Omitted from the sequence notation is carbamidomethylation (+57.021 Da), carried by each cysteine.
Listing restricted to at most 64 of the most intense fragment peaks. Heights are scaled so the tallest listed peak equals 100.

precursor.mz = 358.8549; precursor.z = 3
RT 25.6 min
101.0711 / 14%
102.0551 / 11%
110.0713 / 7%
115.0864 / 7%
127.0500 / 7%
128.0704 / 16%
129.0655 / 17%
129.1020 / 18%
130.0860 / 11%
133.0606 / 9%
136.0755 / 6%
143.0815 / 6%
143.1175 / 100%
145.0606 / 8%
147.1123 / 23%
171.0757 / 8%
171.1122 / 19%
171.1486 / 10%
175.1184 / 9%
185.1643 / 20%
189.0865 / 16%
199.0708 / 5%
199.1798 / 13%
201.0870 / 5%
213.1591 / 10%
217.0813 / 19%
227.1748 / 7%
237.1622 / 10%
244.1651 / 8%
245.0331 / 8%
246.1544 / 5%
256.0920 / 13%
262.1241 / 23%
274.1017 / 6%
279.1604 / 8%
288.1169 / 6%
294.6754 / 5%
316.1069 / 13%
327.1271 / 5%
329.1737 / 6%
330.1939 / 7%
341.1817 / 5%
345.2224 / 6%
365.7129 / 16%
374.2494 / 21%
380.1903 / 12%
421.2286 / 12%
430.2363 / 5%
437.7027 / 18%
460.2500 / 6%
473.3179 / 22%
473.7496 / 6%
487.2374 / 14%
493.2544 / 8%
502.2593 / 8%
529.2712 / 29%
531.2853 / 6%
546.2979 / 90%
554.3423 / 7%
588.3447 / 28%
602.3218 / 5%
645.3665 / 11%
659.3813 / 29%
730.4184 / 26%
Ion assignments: 147.11: y1 +K, 374.25: y3 +AR, 473.32: y4 +V, 237.16: y4^2, 588.34: y5 +D, 294.68: y5^2, 659.38: y6 +A, 330.19: y6^2, 730.42: y7 +A, 365.71: y7^2, 430.24: y8^2 +E, 473.75: y9^2 +S, 502.26: y10^2 +G, 129.07: b2 +AG, 129.10: y1-H2O, 130.09: y1-NH3, 421.23: y8-H2O^2, 493.25: y10-H2O^2, 327.13: b4-H2O, 101.07: a2, 256.09: int(GSE-H2O), 274.10: int(GSE), 288.12: int(SEA), 102.06: immonium E
Match: AGSEAADVARK
Chance of being right: 99%
Modified residues: none
Molecular formula: C43H75N15O17
Calculated mass: 1073.5465 Da
Mass error: -3.4 ppm
Share of listed intensity explained: 36%
Bonds covered: 9 of 10
Source protein: A-kinase anchor protein 5 (AKAP5, P24588)
Organism: Homo sapiens

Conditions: The sample originates from Homo sapiens. Conditions of this sample: material: colorectal tissue, microdissected cells (FFPE); clinical group: normal mucosa. Digestion protease: trypsin. Ion dissociation was performed by HCD.